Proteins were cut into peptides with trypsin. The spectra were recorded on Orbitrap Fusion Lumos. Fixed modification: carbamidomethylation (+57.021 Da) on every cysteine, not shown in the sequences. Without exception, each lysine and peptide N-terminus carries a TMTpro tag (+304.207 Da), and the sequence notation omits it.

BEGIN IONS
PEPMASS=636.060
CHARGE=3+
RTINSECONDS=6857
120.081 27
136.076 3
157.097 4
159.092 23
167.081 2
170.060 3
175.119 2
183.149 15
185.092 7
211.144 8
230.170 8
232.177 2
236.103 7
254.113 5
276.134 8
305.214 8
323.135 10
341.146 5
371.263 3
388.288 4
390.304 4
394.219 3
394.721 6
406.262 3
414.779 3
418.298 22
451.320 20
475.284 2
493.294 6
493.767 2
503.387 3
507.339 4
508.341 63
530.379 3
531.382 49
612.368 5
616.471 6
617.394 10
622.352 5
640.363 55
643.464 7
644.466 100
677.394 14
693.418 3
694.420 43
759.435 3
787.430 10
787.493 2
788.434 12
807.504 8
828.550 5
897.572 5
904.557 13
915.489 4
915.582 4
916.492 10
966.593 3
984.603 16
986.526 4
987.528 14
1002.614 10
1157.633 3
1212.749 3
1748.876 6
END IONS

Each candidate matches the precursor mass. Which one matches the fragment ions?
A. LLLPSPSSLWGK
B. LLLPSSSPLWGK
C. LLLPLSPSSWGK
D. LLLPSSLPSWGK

Pick B, LLLPSSSPLWGK.

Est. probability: 99%
Peak identities:
| m/z | ion |
|---|---|
| 157.097 | int. PS-CO |
| 159.092 | imm(W) |
| 167.081 | int. PS-H2O |
| 183.149 | int. LP-CO |
| 185.092 | int. PS |
| 211.144 | int. LP |
| 305.214 | tag ion |
| 390.304 | a1 |
| 418.298 | b1 |
| 451.320 | y1 |
| 503.387 | a2 |
| 508.341 | y2 |
| 531.382 | b2 |
| 616.471 | a3 |
| 644.466 | b3 |
| 677.394 | y3-NH3 |
| 694.420 | y3 |
| 807.504 | y4 |
| 828.550 | b5 |
| 897.572 | b6-H2O |
| 904.557 | y5 |
| 915.582 | b6 |
| 984.603 | b7-H2O |
| 1002.614 | b7 |
| 1212.749 | b9 |